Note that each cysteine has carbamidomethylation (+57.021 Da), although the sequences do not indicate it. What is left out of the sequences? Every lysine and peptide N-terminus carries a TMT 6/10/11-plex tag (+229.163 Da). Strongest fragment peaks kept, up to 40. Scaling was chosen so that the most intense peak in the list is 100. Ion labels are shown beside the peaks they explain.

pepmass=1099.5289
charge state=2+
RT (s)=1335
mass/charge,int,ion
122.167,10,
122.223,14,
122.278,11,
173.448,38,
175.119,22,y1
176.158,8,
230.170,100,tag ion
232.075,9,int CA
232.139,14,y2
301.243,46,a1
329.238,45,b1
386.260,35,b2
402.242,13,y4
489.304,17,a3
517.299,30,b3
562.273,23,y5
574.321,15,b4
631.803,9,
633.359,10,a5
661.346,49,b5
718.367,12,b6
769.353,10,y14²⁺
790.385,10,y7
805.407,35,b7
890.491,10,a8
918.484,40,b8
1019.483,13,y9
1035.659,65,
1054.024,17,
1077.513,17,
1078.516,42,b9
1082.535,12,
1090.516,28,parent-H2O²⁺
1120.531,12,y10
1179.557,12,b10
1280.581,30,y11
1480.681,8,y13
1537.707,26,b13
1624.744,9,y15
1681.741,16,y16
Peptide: VGMGSGSICTTQEVCAVGR, probability 0.99
Modified residues: only the fixed ones
Elemental formula: C85[13C]4H153N26[15N]O31S3
Mass error: -2.7 ppm
Bonds covered: 16 of 18
Order taken from the database: T11-Q12, A16-V17

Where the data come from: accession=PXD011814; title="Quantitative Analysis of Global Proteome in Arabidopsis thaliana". The sample originates from Arabidopsis thaliana. Sample details: material: seedling. Proteolysis: trypsin. Fragmentation by HCD; spectra measured on Q Exactive.